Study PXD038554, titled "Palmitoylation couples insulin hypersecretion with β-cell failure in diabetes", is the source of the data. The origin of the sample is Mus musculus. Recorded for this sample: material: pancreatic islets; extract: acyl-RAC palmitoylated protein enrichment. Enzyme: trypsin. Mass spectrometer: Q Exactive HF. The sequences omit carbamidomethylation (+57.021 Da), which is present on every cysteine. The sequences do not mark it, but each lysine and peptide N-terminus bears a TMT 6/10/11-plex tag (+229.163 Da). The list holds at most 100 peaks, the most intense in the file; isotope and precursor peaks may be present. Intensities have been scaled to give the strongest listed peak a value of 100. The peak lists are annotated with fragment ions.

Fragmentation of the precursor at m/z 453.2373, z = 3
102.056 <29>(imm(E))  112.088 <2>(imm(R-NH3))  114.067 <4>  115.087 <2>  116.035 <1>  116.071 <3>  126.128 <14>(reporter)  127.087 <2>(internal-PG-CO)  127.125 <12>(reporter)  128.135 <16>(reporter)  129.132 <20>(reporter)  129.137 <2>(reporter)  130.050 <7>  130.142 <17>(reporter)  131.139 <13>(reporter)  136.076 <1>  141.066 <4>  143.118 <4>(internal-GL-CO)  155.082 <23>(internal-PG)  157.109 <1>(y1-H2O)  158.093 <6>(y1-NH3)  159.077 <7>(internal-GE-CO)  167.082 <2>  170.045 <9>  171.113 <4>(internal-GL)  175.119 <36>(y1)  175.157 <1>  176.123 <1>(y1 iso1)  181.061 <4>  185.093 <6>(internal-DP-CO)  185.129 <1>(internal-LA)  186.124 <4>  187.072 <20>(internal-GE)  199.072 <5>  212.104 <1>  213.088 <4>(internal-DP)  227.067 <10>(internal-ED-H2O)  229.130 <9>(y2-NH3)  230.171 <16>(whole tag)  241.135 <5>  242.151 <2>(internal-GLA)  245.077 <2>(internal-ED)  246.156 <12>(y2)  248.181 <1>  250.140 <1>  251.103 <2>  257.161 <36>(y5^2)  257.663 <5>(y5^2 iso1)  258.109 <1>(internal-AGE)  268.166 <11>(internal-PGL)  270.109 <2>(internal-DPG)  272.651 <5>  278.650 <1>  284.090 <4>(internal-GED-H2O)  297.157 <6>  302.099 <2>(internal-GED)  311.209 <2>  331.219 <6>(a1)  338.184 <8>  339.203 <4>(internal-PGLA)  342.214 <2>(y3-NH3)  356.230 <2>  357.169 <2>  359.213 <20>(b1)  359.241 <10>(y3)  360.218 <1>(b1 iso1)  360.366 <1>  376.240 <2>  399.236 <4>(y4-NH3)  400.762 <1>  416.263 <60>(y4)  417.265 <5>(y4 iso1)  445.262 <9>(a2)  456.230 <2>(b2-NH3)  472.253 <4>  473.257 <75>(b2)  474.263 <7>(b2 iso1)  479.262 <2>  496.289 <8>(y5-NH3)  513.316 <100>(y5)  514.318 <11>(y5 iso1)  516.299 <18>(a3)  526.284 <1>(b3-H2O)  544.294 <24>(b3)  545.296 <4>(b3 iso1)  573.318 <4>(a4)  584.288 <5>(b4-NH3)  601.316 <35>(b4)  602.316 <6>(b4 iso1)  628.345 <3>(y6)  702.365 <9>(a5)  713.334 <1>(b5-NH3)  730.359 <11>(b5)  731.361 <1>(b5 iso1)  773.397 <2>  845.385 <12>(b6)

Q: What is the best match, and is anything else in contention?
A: ENAGEDPGLAR - very high

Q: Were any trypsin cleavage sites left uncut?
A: It has none.

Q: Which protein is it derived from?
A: Dermcidin (DCD, P81605, Homo sapiens), residues 43 to 53.

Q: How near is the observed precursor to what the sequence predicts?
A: The calculated m/z equals 453.2352; accordingly, the error equals +4.7 ppm.

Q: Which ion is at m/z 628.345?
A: The peak at m/z 628.345 is assigned to y6, which represents the last 6 residues (DPGLAR), charge 1+.